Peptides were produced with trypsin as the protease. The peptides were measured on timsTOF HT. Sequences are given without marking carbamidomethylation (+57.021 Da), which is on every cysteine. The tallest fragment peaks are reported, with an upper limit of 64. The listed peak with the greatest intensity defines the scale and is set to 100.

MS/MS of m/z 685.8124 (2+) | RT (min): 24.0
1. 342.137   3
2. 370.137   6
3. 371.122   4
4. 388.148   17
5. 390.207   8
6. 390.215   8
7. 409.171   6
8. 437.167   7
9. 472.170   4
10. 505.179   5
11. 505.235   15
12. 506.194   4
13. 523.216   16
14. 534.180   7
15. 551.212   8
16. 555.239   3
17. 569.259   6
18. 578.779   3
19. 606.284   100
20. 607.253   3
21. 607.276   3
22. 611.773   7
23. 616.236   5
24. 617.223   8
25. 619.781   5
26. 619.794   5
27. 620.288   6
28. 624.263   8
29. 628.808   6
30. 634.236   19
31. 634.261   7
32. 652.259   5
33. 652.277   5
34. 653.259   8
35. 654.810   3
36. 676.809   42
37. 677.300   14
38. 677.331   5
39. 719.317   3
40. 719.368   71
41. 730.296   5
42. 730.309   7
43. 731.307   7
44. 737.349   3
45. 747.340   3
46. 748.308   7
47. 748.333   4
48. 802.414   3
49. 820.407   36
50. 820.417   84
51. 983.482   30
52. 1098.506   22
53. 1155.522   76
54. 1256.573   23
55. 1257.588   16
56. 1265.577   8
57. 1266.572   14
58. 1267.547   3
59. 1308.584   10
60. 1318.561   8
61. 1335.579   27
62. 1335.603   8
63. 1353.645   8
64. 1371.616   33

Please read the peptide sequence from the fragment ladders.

The precursor is at m/z 685.8124, its charge is 2+, and its neutral mass is 1369.610 Da.

Beginning at water plus a proton (19.018), read the y ions from the C-terminus:
y 390.207: +371.189 = a stretch that the mass alone does not identify
y 505.235: +115.028 = D
y 606.284: +101.049 = T
y 719.368: +113.084 = L/I
y 820.417: +101.049 = T
y 983.482: +163.065 = Y
y 1098.506: +115.024 = D
y 1155.522: +57.016 = G
y 1256.573: +101.051 = T
From the last y ion to the whole peptide (MH+): 114.04 = N

b series (read from the N-terminus; start 1.007, a proton):
b 388.148: +387.141 = a stretch that the mass alone does not identify
b 551.212: +163.064 = Y
b 652.259: +101.047 = T

Partial sequence: NTGDYTLTD[371.189]. Any L could be I.

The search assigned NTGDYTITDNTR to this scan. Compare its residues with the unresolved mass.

NTR weighs 371.192, for the gap of 371.189.
Calculated mass 1369.611 Da; observed 1369.610 Da.

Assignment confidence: high
Annotation: 390.207 (y3), 505.235 (y4), 606.284 (y5), 719.368 (y6), 820.417 (y7), 983.482 (y8), 1098.506 (y9), 1155.522 (y10), 1256.573 (y11), 388.148 (b4), 551.212 (b5), 652.259 (b6), 802.414 (y7-H2O), 569.259 (y10-H2O(2+)), 619.781 (y11-H2O(2+)), 620.288 (y11-NH3(2+)), 370.137 (b4-H2O), 371.122 (b4-NH3), 534.180 (b5-NH3), 634.236 (b6-H2O), 747.340 (b7-H2O), 748.308 (b7-NH3), 523.216 (a5), 624.263 (a6), 676.809 (precursor-H2O(2+)), 677.300 (precursor-NH3(2+)), 437.167 (int(TGDY))